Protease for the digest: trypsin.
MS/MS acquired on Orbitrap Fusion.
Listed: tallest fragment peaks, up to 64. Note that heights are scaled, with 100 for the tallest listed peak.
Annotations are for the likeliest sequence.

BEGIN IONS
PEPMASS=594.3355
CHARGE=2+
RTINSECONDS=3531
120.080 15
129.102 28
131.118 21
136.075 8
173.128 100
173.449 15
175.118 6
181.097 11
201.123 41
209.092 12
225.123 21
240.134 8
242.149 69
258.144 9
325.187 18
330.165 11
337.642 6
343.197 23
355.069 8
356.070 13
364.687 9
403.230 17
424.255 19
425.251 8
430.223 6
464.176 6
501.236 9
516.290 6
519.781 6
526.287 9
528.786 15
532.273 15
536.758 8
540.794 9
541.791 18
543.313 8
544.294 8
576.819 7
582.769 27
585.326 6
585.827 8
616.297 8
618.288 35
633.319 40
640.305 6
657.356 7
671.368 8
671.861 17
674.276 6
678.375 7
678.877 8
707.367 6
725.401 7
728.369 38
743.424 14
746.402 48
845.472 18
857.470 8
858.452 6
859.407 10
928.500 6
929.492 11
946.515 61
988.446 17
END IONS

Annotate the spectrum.
403.230 [y4] | 532.273 [y5 +E] | 633.319 [y6 +T] | 746.402 [y7 +I] | 845.472 [y8 +V] | 946.515 [y9 +T] | 242.149 [b2 +IQ] | 343.197 [b3 +T] | 616.297 [y6-NH3] | 928.500 [y9-H2O] | 929.492 [y9-NH3] | 528.786 [y10-H2O++] | 225.123 [b2-NH3] | 325.187 [b3-H2O] | 424.255 [b4-H2O] | 585.326 [precursor-H2O++] | 585.827 [precursor-NH3++]

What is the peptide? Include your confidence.
IQTVITEKANA - 0.99

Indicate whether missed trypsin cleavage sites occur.
Missed sites: 1, after K8.

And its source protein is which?
Large ribosomal subunit protein uL29 (rpmC, A0A3E2V8C9, Enterocloster citroniae), residues 57 to 67; number of other genes with the same peptide: 2.

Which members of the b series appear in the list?
b2 and b3.

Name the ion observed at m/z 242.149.
At m/z 242.149 the ion is b2, which denotes the first 2 residues (IQ), charge 1+.